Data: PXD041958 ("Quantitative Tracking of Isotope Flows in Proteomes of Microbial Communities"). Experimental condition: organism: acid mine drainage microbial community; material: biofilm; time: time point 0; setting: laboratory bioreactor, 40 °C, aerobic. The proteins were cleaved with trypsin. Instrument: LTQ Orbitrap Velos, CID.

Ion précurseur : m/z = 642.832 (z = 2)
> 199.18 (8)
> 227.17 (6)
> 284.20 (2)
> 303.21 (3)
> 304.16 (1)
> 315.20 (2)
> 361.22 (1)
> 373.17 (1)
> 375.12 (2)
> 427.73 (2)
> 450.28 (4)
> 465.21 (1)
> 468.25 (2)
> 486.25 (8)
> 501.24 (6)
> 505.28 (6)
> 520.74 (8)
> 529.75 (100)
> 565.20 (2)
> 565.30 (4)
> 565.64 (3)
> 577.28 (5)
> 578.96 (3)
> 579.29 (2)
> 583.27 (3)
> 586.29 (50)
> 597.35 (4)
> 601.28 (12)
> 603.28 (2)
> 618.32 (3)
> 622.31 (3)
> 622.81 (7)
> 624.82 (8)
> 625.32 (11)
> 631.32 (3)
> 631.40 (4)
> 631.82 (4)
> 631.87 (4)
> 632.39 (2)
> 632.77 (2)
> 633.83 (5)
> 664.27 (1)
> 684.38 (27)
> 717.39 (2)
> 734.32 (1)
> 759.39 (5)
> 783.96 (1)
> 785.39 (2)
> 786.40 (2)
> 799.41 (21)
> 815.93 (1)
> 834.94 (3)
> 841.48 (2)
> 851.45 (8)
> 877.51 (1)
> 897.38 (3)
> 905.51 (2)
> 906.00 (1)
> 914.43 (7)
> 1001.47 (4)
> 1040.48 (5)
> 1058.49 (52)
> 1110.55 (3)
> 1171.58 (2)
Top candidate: ILGSDDSFFKR - firm, 99%
Mods: none
Theoretical neutral mass: 1283.6510 Da
Measured neutral mass: 1283.649 Da
Labelled peaks:
199.18,a2
227.17,b2
284.20,b3
303.21,y2
373.17,LGSD internal
375.12,GSDD internal
450.28,y3
468.25,b5-H2O
486.25,b5
501.24,y8^2+
520.74,y9-H2O^2+
529.75,y9^2+
577.28,y10-H2O^2+
583.27,b6-H2O
586.29,y10^2+
597.35,y4
601.28,b6
633.83,precursor-H2O^2+
684.38,y5
799.41,y6
914.43,y7
1001.47,y8
1040.48,y9-H2O
1058.49,y9
1110.55,b10
1171.58,y10